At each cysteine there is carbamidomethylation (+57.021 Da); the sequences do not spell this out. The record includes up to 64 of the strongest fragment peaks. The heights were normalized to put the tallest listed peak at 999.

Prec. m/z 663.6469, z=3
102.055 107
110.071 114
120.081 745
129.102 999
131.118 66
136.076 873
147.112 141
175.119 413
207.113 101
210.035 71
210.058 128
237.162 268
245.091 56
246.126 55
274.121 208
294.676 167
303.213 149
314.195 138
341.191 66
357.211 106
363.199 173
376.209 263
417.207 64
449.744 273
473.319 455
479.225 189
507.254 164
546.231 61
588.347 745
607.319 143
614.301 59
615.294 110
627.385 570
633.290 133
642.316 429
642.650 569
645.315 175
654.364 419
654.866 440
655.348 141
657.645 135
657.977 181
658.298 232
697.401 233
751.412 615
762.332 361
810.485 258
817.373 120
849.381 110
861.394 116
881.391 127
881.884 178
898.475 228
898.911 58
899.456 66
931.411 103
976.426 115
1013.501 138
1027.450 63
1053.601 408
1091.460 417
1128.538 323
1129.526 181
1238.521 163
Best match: KVEEM[Oxidation]EVDDFYDGIKR (0.99)
Elemental formula: C86H133N21O31S
Calculated mass: 1987.9197 Da
Precursor error: -0.4 ppm
Share of listed intensity explained: 59%
Bond coverage: 12 of 15
Protein's organism: Homo sapiens
Neutral mass: 1987.919 Da
Ions assigned:
m/z 175.119: y_1
m/z 303.213: y_2
m/z 473.319: y_4
m/z 237.162: y_4^2
m/z 588.347: y_5
m/z 294.676: y_5^2
m/z 751.412: y_6
m/z 376.209: y_6^2
m/z 898.475: y_7
m/z 449.744: y_7^2
m/z 1013.501: y_8
m/z 507.254: y_8^2
m/z 1128.538: y_9
m/z 614.301: y_10^2
m/z 881.391: y_14^2
m/z 357.211: b_3
m/z 633.290: b_5
m/z 762.332: b_6
m/z 861.394: b_7
m/z 976.426: b_8
m/z 1091.460: b_9
m/z 546.231: b_9^2
m/z 1238.521: b_10
m/z 849.381: y_14-CH4SO^2
m/z 1027.450: b_9-CH4SO
m/z 898.911: b_15-H2O^2
m/z 642.316: prec-CH4SO^3
m/z 657.645: prec-H2O^3
m/z 657.977: prec-NH3^3
m/z 102.055: immonium E
m/z 120.081: immonium F
m/z 136.076: immonium Y
m/z 642.650: prec-CH4SO^3 isotope

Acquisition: The sample derives from Homo sapiens. The sample: material: cultured breast cancer cells. The proteins had been digested by trypsin. Precursor fragmentation: HCD.